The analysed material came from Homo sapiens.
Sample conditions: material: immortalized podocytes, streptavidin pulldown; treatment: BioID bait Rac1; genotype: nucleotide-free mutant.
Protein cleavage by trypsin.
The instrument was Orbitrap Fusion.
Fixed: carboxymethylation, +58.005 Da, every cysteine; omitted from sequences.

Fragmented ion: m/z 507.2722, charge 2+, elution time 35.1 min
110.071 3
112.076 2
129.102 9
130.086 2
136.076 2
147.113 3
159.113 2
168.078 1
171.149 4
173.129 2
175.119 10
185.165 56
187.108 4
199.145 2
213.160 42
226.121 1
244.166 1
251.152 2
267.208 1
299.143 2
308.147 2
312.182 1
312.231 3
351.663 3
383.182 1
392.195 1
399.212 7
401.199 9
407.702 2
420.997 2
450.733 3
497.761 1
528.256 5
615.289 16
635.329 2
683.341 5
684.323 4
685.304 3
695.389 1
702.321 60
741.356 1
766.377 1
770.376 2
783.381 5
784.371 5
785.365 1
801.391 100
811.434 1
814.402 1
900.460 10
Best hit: IVVSSESHR (99%)
Modifications: none | Formula: C42H72N14O15 | Calculated monoisotopic mass: 1012.5302 Da | Matched intensity: 85% | Bond coverage: 8 of 8 | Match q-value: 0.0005 | Protein: WW domain-containing oxidoreductase (WWOX, Q9NZC7) | Location: 256-264 | Observed mass: 1012.530 Da
Explained peaks: {"175.119": "y1", "312.182": "y2", "399.212": "y3", "528.256": "y4", "615.289": "y5", "308.147": "y5^2", "702.321": "y6", "351.663": "y6^2", "801.391": "y7", "401.199": "y7^2", "900.460": "y8", "450.733": "y8^2", "213.160": "b2", "312.231": "b3", "299.143": "y5-18^2", "783.381": "y7-18", "392.195": "y7-18^2", "185.165": "a2", "159.113": "internal-VS-28", "171.149": "internal-VV-28", "187.108": "internal-VS", "199.145": "internal-VV", "110.071": "H immonium"}